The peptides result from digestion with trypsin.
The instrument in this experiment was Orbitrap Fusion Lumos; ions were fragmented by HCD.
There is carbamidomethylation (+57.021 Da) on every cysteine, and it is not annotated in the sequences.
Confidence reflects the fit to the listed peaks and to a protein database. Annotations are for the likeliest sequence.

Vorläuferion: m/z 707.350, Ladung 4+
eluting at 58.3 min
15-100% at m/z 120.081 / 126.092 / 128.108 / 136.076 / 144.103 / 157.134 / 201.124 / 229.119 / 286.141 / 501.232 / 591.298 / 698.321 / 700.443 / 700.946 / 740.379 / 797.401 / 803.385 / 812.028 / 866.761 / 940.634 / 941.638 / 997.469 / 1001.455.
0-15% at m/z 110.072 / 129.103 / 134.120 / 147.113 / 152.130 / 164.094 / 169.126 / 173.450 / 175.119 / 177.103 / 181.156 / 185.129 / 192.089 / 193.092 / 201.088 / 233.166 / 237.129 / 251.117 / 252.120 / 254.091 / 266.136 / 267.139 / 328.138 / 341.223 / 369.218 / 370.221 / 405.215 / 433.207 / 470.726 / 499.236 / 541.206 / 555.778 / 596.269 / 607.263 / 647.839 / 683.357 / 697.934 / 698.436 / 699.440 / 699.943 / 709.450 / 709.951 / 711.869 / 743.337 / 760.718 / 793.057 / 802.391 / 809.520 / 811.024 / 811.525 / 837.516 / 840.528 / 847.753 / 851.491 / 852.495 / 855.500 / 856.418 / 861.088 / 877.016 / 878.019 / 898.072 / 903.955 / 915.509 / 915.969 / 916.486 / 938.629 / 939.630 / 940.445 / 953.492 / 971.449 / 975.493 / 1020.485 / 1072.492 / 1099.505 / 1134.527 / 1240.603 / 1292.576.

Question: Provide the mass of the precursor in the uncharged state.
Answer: Neutral mass = 4 × (m/z − 1.00728) = 2825.371 Da.

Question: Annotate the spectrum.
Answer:
* 201.124 = a2+
* 803.385 = y8+
* 797.401 = y17++
* 866.761 = y26+++
* 286.141 = b3+
* 740.379 = y16++
* 229.119 = b2+
* 591.298 = y12++
* 120.081 = imm(F)
* 997.469 = y10+
* 647.839 = y13++
* 903.955 = y19++
* 711.869 = y15++
* 683.357 = y14++
* 555.778 = y11++
* 1134.527 = b10+
* 175.119 = y1+
* 110.072 = imm(H)
* 433.207 = b4+
* 940.445 = y9+
* 953.492 = y20++
* 847.753 = y25+++
* 405.215 = a4+
* 607.263 = y6+
* 760.718 = y23+++
* 470.726 = y9++
* 1020.485 = b9+
* 499.236 = y10++

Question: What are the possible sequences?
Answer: DLGFNMDKVNVNGGAIALGHPVGASGCR
Probability: 0.99

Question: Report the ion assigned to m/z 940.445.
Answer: mz=940.445; ion=y9+; description=the last 9 residues (HPVGASGCR), charge 1+

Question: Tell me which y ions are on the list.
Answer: y1, y6, y8, y9, y10, y11, y12, y13, y14, y15, y16, y17, y19, y20, y23, y25 and y26.

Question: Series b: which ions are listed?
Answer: b2, b3, b4, b9 and b10.